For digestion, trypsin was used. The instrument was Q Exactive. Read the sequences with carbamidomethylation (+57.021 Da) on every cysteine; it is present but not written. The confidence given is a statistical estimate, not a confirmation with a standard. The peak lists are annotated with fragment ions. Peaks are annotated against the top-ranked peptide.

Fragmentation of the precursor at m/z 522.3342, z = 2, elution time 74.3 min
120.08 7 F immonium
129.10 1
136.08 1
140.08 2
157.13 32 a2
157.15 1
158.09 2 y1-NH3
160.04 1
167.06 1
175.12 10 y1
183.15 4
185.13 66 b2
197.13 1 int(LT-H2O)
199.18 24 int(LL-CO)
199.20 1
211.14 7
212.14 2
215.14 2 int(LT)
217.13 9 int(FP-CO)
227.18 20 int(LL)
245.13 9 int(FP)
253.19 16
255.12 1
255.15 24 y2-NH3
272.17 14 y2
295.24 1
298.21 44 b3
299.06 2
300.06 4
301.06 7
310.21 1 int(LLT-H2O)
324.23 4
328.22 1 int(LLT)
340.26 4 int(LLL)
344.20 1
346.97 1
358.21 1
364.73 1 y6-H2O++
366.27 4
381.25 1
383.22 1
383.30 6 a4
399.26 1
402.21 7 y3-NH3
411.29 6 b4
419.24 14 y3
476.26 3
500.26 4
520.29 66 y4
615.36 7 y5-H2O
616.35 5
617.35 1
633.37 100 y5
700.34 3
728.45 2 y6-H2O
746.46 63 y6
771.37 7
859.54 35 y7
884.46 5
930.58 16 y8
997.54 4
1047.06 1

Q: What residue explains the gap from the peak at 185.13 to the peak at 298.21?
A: The distance between the peaks is 113.08, which fits the residue mass of leucine or isoleucine (L/I), 113.08.

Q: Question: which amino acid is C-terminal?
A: Arginine, symbol R.

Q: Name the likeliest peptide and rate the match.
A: LALLLTFPR 99%

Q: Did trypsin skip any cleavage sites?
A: No, none.